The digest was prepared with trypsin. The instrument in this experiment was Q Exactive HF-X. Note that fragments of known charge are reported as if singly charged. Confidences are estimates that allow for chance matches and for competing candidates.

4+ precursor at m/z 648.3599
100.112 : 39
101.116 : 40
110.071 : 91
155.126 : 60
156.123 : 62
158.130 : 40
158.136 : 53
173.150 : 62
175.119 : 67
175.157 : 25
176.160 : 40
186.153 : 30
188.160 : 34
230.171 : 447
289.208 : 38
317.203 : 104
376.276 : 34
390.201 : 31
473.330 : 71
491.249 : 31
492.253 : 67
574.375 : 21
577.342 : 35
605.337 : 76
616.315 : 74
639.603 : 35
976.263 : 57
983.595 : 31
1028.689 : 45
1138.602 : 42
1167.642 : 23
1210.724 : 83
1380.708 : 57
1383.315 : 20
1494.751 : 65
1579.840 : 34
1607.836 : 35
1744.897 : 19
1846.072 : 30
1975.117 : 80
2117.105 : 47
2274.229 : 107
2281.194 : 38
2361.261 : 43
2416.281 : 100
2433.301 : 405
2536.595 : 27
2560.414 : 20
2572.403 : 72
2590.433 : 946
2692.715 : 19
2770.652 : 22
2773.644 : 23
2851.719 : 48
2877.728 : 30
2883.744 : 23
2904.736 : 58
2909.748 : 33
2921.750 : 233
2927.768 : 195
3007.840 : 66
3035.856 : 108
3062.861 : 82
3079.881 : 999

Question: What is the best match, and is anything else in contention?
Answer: [+229.1629]-SPSDEYK[+229.1629]DNLHQVSK[+229.1629]R [confident]

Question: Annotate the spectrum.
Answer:
- 2590.433: p
- 230.171: intact tag
- 2274.229: y15
- 317.203: b1
- 110.071: imm(H)
- 1210.724: y8
- 1975.117: y12
- 616.315: b4
- 175.119: y1
- 1494.751: b9
- 1380.708: b8
- 289.208: a1
- 1607.836: b10
- 1579.840: a10
- 983.595: y6
- 1846.072: y11
- 1744.897: b11

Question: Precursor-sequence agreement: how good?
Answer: Compared with the calculated m/z (648.3603), the error amounts to -0.6 ppm.

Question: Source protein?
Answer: mRNA turnover protein 4 homolog (MRTO4, Q9UKD2), residues 80 to 95.

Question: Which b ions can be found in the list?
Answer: b1, b4, b8, b9, b10 and b11.